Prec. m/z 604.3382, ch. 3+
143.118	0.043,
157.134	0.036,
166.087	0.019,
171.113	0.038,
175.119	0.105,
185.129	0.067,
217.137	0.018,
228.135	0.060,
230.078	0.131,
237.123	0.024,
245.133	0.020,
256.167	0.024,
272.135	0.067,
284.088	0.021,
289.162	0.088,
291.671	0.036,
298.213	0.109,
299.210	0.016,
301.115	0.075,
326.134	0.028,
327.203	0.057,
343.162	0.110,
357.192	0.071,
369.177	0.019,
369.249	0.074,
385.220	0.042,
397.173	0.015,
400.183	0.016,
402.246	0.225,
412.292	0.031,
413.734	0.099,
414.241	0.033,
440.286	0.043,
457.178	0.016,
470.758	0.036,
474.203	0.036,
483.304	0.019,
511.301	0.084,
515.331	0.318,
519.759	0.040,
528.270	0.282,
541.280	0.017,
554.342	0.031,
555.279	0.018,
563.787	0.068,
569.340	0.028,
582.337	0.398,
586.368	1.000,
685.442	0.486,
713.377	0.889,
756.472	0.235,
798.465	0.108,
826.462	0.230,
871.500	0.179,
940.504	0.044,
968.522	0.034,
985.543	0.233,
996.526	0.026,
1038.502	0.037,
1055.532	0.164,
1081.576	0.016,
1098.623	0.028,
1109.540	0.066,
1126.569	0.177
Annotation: 175.119 is y_1 +R; 289.162 is y_2 +N; 402.246 is y_3 +I; 515.331 is y_4 +L; 586.368 is y_5 +A; 685.442 is y_6 +V; 756.472 is y_7 +A; 871.500 is y_8 +D; 985.543 is y_9 +N; 1098.623 is y_10 +I; 511.301 is b_5; 582.337 is b_6 +A; 291.671 is b_6^2; 713.377 is b_7 +M; 357.192 is b_7^2; 826.462 is b_8 +I; 413.734 is b_8^2; 940.504 is b_9 +N; 470.758 is b_9^2; 1055.532 is b_10 +D; 528.270 is b_10^2; 1126.569 is b_11 +A; 563.787 is b_11^2; 272.135 is y_2-NH3; 385.220 is y_3-NH3; 569.340 is y_5-NH3; 968.522 is y_9-NH3; 1038.502 is b_10-NH3; 519.759 is b_10-NH3^2; 1109.540 is b_11-NH3; 555.279 is b_11-NH3^2; 483.304 is a_5; 554.342 is a_6; 798.465 is a_8; 143.118 is int VA-CO; 157.134 is int AL-CO; 171.113 is int VA; 185.129 is int AL; 217.137 is int MI-CO; 228.135 is int IN; 230.078 is int ND; 245.133 is int MI; 298.213 is int ALI; 301.115 is int NDA; 343.162 is int IND; 400.183 is int NDAV; 474.203 is int MIND; 414.241 is b_8^2 isotope
What it could be:
* RPASVAMINDAVALINR, probability 99%
Elemental formula: C77H135N25O23S | Calculated mass: 1809.9883 Da | Precursor mass error: +2.4 ppm | Explained intensity: 94% | Protein match: 3D-(3,5/4)-trihydroxycyclohexane-1,2-dione acylhydrolase (Decyclizing) (iolD, A0A6L9JGZ5) | Protein positions: 217-233 | Species: Photorhabdus laumondii | Residues whose order the peaks leave open: R1-V5

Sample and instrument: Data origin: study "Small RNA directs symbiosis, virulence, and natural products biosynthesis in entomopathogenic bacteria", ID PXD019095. This sample is of Photorhabdus laumondii origin. The sample was digested using trypsin. Run on Q Exactive.